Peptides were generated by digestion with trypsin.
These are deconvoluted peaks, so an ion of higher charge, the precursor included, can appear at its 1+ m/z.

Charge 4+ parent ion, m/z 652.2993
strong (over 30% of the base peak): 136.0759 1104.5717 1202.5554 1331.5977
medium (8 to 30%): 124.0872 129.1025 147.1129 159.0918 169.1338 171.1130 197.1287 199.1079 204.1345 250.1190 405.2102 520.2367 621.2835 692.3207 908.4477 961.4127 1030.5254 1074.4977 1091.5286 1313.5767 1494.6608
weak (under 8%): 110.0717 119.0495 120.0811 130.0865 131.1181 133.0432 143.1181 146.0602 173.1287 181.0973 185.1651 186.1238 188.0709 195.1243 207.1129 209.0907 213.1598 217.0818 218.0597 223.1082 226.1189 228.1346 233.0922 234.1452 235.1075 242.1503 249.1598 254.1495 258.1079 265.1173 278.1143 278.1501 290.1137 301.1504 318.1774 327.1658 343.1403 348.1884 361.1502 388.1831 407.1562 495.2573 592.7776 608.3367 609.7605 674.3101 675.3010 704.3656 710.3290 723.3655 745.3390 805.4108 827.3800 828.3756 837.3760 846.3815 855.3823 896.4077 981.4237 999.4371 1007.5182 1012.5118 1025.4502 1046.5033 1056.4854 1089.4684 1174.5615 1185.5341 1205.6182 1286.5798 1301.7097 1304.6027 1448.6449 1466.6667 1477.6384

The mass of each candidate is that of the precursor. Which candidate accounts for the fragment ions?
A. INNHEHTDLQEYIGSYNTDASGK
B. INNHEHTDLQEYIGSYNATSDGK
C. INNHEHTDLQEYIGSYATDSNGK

C
Matched b and y ions: 13 for A, 13 for B and 17 for C.

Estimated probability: 99%
Annotated peaks: 110.0717 H immonium, 129.1025 y1-H2O, 130.0865 y1-NH3, 136.0759 Y immonium, 143.1181 internal IG-CO, 147.1129 y1, 171.1130 internal IG, 186.1238 y2-H2O, 204.1345 y2, 207.1129 internal YA-CO, 217.0818 internal TD, 228.1346 b2, 235.1075 internal YA, 242.1503 internal LQ, 258.1079 internal QE, 301.1504 y3-NH3, 318.1774 y3, 388.1831 y4-NH3, 405.2102 y4, 520.2367 y5, 592.7776 b10-H2O++, 621.2835 y6, 674.3101 y7-H2O, 675.3010 y7-NH3, 692.3207 y7, 745.3390 b6, 828.3756 b7-H2O, 837.3760 y8-H2O, 846.3815 b7, 855.3823 y8, 961.4127 b8, 981.4237 y10-H2O, 999.4371 y10, 1046.5033 a9, 1056.4854 b9-H2O, 1074.4977 b9, 1174.5615 a10, 1185.5341 b10-NH3, 1202.5554 b10, 1313.5767 b11-H2O, 1331.5977 b11, 1466.6667 a12, 1477.6384 b12-NH3, 1494.6608 b12